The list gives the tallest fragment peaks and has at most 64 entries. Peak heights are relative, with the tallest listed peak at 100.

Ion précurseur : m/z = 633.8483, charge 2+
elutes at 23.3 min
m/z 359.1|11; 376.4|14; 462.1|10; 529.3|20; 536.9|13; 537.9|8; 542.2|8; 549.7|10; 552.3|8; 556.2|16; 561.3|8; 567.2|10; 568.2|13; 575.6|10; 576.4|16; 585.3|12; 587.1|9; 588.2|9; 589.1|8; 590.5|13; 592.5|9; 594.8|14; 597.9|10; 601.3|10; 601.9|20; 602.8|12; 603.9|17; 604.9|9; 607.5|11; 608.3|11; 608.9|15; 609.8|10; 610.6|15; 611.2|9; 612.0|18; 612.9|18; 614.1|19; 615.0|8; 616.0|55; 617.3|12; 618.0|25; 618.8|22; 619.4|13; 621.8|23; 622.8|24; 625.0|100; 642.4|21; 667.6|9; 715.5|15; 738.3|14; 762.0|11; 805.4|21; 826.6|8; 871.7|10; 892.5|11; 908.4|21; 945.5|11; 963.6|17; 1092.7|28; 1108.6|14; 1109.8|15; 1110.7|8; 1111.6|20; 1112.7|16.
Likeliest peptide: (+229.16)-EK(+42.01)IYSAER
Estimated confidence: 99%
Molecular formula: C53[13C]4H92N13[15N]O18 | Precursor mass error: +0.2 ppm | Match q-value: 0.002 | Stretches of unproven order: A6-R8
Annotation: y4 = 462.1 | y6 = 738.3 | y7 = 908.4 | b1 = 359.1 | b2 = 529.3 | b3 = 642.4 | b4 = 805.4 | b5 = 892.5 | y5-NH3 = 608.3 | b6-H2O = 945.5 | precursor-H2O(2+) = 625.0

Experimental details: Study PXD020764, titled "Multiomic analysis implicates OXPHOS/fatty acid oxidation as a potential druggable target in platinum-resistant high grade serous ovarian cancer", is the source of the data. Organism of origin: Homo sapiens. Sample details: material: cells; health: high grade serous ovarian cancer; extract: acetyl-lysine peptide enrichment (acetylome); multiplexed conditions: cell line pairs (platinum-sensitive and resistant), carboplatin 8 h, 24 h or vehicle, plus bridge channel. enzyme=trypsin. Recorded with CID fragmentation (instrument: Orbitrap Fusion). The fragment scans are low resolution (about ±0.5 m/z).